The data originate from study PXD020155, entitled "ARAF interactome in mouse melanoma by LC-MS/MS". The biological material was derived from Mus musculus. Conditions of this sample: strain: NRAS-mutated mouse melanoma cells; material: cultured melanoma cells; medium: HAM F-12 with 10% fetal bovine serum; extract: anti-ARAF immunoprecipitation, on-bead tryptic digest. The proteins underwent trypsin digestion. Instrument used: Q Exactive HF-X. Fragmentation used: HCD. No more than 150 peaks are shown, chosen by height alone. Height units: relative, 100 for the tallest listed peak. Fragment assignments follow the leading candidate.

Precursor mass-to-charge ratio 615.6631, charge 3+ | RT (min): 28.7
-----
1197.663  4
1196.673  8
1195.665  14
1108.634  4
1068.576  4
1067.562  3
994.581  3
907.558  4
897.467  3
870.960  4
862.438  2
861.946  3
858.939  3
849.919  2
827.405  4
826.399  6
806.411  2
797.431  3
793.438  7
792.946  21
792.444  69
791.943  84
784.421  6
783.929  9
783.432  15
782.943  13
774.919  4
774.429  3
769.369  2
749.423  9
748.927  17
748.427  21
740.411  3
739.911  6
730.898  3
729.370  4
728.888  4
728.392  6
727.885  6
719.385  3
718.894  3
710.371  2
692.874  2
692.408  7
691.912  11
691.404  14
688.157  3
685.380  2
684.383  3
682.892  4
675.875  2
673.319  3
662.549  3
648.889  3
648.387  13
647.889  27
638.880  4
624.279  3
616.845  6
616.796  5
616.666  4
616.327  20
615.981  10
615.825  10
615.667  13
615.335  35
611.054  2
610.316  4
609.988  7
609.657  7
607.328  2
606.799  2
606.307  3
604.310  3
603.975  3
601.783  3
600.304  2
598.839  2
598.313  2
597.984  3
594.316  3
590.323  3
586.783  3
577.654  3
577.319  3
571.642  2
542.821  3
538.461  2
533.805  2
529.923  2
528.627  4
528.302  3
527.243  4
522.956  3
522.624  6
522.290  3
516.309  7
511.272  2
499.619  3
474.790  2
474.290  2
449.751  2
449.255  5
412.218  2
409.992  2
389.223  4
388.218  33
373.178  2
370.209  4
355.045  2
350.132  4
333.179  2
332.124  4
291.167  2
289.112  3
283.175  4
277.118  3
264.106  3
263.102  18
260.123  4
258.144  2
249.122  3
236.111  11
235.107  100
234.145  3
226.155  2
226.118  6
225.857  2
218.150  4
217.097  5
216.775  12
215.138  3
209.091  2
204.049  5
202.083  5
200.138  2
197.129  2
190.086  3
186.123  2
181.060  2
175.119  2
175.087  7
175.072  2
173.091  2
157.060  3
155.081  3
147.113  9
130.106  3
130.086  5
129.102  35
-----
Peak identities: y1+ (147.113); y2+ (234.145); y3+ (291.167); y4+ (388.218); y5+ (516.309); y8++ (474.290); y9++ (542.821); y11++ (647.889); y12++ (691.404); y13++ (748.427); y14++ (791.943); y14+++ (528.302); y15+++ (577.319); b2+ (263.102); b3+ (350.132); y1-H2O+ (129.102); y1-NH3+ (130.086); y4-H2O+ (370.209); y11-H2O++ (638.880); y12-NH3++ (682.892); y13-NH3++ (739.911); y14-H2O++ (782.943); y14-NH3++ (783.432); b3-H2O+ (332.124); a2+ (235.107); prec-H2O+++ (609.657); prec+++ (615.667); int. PG (155.081); int. SN (202.083); int. KP (226.155); int. KPG (283.175); int. SNS (289.112); int. NSPL (412.218); y1-H2O+ iso1 (130.106); a2+ iso1 (236.111); b2+ iso1 (264.106); y4+ iso1 (389.223); y8++ iso1 (474.790); y15+++ iso1 (577.654); prec-H2O+++ iso1 (609.988); y11++ iso1 (648.387); y11++ iso2 (648.889); y12++ iso1 (691.912); y12++ iso2 (692.408); y13-NH3++ iso1 (740.411); y13++ iso1 (748.927); y13++ iso2 (749.423); y14-NH3++ iso1 (783.929); y14++ iso1 (792.444); y14++ iso2 (792.946)
Peptide call: DFSNSPLHRFKKPGSK
Certainty: firm
Modified residues: none
Molecular formula: C83H129N25O23
Mass error: -1.0 ppm
Share of listed intensity explained: 62%
Cleavages seen: 12 of 15
Source protein: Polypyrimidine tract-binding protein 3 (Ptbp3, Q8BHD7)
Residues: 421-436
Species: Mus musculus
Order not shown by the fragments: P6-L7, R9-K11